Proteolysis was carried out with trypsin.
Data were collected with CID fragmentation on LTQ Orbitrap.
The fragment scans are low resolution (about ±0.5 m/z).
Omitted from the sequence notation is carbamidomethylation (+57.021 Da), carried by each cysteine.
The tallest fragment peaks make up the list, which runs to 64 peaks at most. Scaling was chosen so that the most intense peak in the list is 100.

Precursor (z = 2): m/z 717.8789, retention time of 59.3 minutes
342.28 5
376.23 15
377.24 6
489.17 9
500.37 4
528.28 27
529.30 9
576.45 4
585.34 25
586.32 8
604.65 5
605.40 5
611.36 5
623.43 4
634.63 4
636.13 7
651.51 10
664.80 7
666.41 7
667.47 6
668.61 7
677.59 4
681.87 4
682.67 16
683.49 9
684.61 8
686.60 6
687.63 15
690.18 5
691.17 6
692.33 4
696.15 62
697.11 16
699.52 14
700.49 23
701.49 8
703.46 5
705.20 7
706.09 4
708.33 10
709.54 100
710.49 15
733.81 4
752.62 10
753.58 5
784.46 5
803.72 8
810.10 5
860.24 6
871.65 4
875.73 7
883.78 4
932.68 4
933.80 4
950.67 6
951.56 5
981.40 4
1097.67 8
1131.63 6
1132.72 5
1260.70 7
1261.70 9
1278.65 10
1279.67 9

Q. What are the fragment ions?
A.
752.62,b(6)
651.51,b(5)
1278.65,y(10)
1261.70,y(10)-NH3
1279.67,y(10) 13C
1097.67,b(9)
666.41,y(5)-NH3
1131.63,y(9)
950.67,b(8)
342.28,y(5)²⁺
753.58,b(6) 13C
1132.72,y(9) 13C
784.46,y(6)
623.43,a(5)
932.68,b(8)-H2O

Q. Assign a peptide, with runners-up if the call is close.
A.
1) RFTFVTPTFYR, almost certain

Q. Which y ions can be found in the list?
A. y5, y6, y9 and y10.

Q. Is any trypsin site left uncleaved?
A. 1 skipped, after R1.

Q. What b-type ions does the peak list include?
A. b5, b6, b8 and b9.